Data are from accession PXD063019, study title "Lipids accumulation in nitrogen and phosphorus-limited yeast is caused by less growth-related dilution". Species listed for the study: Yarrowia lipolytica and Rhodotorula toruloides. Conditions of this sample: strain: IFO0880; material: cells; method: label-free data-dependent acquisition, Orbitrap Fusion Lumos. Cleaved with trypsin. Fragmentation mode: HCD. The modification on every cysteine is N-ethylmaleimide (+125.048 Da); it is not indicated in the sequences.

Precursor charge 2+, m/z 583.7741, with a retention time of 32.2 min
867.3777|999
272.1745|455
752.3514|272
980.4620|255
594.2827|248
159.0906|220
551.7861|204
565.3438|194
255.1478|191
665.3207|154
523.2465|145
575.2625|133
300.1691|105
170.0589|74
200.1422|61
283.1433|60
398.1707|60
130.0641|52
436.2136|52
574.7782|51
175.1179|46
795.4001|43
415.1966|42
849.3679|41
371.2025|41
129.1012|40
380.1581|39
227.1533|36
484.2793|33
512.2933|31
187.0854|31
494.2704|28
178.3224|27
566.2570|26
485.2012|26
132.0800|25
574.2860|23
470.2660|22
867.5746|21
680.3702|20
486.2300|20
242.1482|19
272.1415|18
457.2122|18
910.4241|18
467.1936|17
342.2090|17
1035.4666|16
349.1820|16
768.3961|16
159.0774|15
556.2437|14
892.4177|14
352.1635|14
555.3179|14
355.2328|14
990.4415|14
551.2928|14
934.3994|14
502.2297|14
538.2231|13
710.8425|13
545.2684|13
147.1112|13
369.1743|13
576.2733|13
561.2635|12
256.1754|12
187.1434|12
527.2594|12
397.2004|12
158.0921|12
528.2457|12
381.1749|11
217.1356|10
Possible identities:
- WLDSAASSSSR 99%
Molecular formula: C48H75N15O19 | Bonds covered: 9 of 10 | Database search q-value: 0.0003
Peak identities:
m/z 175.1179: y1 +R
m/z 349.1820: y3 +SS
m/z 436.2136: y4 +S
m/z 523.2465: y5 +S
m/z 594.2827: y6 +A
m/z 665.3207: y7 +A
m/z 752.3514: y8 +S
m/z 867.3777: y9 +D
m/z 980.4620: y10 +L
m/z 300.1691: b2 +WL
m/z 415.1966: b3 +D
m/z 502.2297: b4 +S
m/z 158.0921: y1-NH3
m/z 576.2733: y6-H2O
m/z 849.3679: y9-H2O
m/z 272.1745: a2
m/z 575.2625: precursor-NH3²⁺
m/z 159.0774: internal SA
m/z 159.0906: immonium W